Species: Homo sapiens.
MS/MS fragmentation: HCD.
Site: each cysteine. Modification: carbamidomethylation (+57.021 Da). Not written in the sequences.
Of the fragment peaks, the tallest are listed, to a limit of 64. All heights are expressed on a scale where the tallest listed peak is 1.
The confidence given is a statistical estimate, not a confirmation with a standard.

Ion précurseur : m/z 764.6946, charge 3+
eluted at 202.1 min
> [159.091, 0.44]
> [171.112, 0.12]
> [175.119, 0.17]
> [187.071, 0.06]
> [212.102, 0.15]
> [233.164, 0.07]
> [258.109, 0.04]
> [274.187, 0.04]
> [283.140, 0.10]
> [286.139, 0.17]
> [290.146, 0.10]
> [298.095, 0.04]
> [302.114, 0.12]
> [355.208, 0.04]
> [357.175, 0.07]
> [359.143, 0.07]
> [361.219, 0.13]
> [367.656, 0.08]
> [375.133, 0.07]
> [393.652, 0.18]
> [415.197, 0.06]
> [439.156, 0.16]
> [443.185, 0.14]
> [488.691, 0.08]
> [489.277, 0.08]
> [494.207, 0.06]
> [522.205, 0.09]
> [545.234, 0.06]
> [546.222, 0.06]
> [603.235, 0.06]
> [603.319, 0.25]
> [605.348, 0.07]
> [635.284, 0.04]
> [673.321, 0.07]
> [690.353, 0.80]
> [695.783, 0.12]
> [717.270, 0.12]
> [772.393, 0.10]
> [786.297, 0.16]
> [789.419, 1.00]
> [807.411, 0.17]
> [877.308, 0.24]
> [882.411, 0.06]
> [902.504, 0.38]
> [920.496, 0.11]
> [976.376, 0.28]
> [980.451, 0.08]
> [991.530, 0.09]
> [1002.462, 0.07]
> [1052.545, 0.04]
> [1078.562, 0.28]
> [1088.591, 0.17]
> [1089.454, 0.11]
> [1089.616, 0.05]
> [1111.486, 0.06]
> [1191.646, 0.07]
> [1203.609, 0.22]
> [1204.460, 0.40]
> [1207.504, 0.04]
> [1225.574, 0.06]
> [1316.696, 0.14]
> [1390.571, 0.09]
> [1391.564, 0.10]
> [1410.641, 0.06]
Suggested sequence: HCFTGNCVIDWLVSNQSVR - 99%
Modifications: only the fixed ones
Molecular formula: C98H150N30O30S2
Calculated mass: 2291.0576 Da
Mass error: +1.9 ppm
Explained intensity: 62%
Order not fixed by the main ion series: H1-C2, F3-G5
Labelled peaks: 159.091 imm(W), 175.119 y1, 274.187 y2, 298.095 b2, 302.114 internal DW, 359.143 b6++, 361.219 y3, 415.197 internal IDW, 439.156 b7++, 488.691 b8++, 489.277 y4, 545.234 b9++, 603.235 b5, 603.319 y5, 673.321 y6-NH3, 690.353 y6, 695.783 b11++, 717.270 b6, 772.393 y7-NH3, 789.419 y7, 877.308 b7, 902.504 y8, 976.376 b8, 1088.591 y9, 1089.454 b9, 1203.609 y10, 1316.696 y11, 1390.571 b11, 1391.564 b11 M+1